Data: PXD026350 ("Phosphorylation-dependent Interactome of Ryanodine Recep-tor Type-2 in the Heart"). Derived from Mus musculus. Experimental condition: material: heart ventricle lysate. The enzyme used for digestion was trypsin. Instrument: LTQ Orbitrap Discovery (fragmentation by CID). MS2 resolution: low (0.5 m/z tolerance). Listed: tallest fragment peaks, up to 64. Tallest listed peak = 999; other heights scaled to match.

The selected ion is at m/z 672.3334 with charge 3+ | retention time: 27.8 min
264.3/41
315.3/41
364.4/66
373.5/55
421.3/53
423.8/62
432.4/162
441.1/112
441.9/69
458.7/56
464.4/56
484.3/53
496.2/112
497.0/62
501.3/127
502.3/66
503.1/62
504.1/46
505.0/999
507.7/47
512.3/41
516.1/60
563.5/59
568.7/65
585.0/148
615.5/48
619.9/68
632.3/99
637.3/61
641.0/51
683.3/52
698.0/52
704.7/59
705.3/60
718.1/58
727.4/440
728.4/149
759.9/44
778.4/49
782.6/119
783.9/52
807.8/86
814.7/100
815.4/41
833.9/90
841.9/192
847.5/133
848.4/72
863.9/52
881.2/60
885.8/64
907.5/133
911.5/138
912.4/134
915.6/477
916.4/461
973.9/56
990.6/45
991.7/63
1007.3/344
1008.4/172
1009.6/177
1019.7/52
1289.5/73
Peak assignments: 364.4 = y6++, 484.3 = y4-NH3, 501.3 = y4, 505.0 = y9++, 585.0 = y10++, 727.4 = y6, 728.4 = y6 isotope, 841.9 = y14++, 847.5 = b6, 848.4 = b6 isotope, 911.5 = y8, 915.6 = y15++, 1007.3 = b7
Candidates, best first: {"[Carbamidomethyl]-KFQEQEC[Carbamidomethyl]PPSPEPTRK": "65%", "K[Carbamidomethyl]FQEQEC[Carbamidomethyl]PPSPEPTRK": "20%"}
Precursor neutral mass: 2013.978 Da